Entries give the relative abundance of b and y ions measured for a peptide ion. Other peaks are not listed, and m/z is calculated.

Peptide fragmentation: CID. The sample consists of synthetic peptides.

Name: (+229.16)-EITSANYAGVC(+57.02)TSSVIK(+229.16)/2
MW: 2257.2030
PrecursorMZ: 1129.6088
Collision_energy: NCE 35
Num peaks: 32
359.213 24 b1
376.276 52 y1
472.297 28 b2
489.360 36 y2
573.345 24 b3
588.428 12 y3
660.377 24 b4
675.460 20 y4
731.414 36 b5
762.492 24 y5
845.457 76 b6
863.540 24 y6
950.506 44 y16++
1008.520 84 b7
1023.571 100 y7
1079.557 80 b8
1136.578 32 b9
1179.661 100 y9
1235.647 72 b10
1250.698 84 y10
1395.678 16 b11
1413.761 44 y11
1496.725 8 b12
1527.804 40 y12
1583.757 12 b13
1598.841 24 y13
1670.789 8 b14
1685.873 20 y14
1769.858 16 b15
1786.921 28 y15
1882.942 36 b16
1900.005 16 y16

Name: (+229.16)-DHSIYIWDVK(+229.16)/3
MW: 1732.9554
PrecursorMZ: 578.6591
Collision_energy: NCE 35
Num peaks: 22
285.148 3 b3++
341.690 10 b4++
345.197 2 b1
376.276 60 y1
388.729 17 y4++
423.221 4 b5++
445.271 8 y5++
475.344 47 y2
479.763 100 b6++
482.256 2 b2
526.803 7 y6++
569.288 3 b3
590.371 60 y3
630.317 69 b8++
679.851 62 b9++
682.372 16 b4
695.390 3 y9++
776.450 62 y4
845.435 14 b5
889.534 7 y5
958.520 22 b6
1052.598 3 y6

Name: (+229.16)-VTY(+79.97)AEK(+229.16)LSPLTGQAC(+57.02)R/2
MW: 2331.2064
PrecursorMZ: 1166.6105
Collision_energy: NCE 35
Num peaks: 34
406.187 1 y3
430.286 1 b2
534.245 3 y4
591.267 6 y5
673.316 2 b3
692.314 6 y6
715.888 3 b8++
730.416 4 y11++
744.353 6 b4
764.415 1 b9++
794.938 3 y12++
805.398 5 y7
830.456 4 y13++
871.481 2 b11++
873.396 11 b5
899.991 4 b12++
902.451 36 y8
951.971 5 y14++
964.021 5 b13++
989.483 31 y9
999.539 4 b14++
1002.495 21 y15++
1079.555 15 b15++
1102.567 100 y10
1230.654 9 b6
1343.738 18 b7
1430.770 4 b8
1459.825 15 y11
1527.822 2 b9
1588.868 4 y12
1640.906 4 b10
1659.905 4 y13
1902.935 2 y14
1927.034 2 b13

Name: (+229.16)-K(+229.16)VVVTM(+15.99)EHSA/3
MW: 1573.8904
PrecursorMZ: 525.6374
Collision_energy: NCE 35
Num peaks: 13
177.087 4 y2
294.218 8 b1++
314.146 8 y3
343.752 16 b2++
393.286 24 b3++
442.820 12 b4++
443.188 12 y4
493.344 24 b5++
494.742 12 y9++
566.862 20 b6++
631.383 100 b7++
686.497 12 b2
699.913 28 b8++

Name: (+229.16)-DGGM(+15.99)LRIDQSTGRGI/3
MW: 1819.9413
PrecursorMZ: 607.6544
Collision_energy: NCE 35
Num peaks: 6
551.802 86 y10++
590.326 14 y6
718.384 100 y7
719.360 29 b5
738.869 29 b12++
833.411 29 y8

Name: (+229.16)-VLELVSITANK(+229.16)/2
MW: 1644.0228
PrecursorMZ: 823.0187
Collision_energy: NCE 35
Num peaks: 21
329.239 28 b1
376.276 18 y1
442.323 25 b2
490.319 28 y2
561.356 31 y3
571.365 72 b3
658.903 2 y10++
662.403 100 y4
684.449 77 b4
775.488 28 y5
783.518 86 b5
862.520 100 y6
870.550 34 b6
961.588 55 y7
983.634 17 b7
1074.672 39 y8
1084.682 19 b8
1155.719 3 b9
1203.715 29 y9
1269.762 8 b10
1316.799 40 y10